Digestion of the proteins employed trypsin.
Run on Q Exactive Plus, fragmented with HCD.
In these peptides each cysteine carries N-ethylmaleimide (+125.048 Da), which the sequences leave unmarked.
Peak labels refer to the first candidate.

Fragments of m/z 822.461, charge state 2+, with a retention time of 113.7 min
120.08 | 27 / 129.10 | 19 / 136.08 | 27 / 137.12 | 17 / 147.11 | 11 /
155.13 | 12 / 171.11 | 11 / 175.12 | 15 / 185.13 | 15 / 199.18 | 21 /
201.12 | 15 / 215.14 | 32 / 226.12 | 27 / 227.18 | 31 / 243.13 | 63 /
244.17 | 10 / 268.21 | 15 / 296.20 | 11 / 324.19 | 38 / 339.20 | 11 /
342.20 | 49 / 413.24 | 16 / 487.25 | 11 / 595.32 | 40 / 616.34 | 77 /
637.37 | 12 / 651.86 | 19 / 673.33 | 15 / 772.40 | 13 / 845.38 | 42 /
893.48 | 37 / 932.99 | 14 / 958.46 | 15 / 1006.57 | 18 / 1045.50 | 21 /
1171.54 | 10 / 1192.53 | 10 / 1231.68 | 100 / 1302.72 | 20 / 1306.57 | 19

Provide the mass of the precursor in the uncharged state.
1642.907 Da, where the mass equals 2 times (m/z − 1.00728).

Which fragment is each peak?
| m/z | ion |
|---|---|
| 155.13 | y1 +K[Label:13C(6)15N(2)] |
| 268.21 | y2 +L |
| 595.32 | y5 +PDD |
| 893.48 | y8 +GLQ |
| 1006.57 | y9 +L |
| 1231.68 | y11 +PQ |
| 616.34 | y11^2 |
| 1302.72 | y12 +A |
| 651.86 | y12^2 |
| 243.13 | b2 +EL |
| 342.20 | b3 +V |
| 413.24 | b4 +A |
| 137.12 | y1-H2O |
| 324.19 | b3-H2O |
| 215.14 | a2 |
| 171.11 | VA internal |
| 226.12 | PQ internal |
| 339.20 | PQL internal |
| 637.37 | PQLGLQ internal |

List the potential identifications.
ELVAPQLGLQPDDLK[Label:13C(6)15N(2)], probability 99%

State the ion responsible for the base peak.
m/z: 1231.68 | Ion: y11 | Description: the last 11 residues (PQLGLQPDDLK), charge 1+

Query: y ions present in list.
y1, y2, y5, y8, y9, y11 and y12.

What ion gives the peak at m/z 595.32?
The m/z 595.32 peak is y5, meaning the last 5 residues (PDDLK), charge 1+.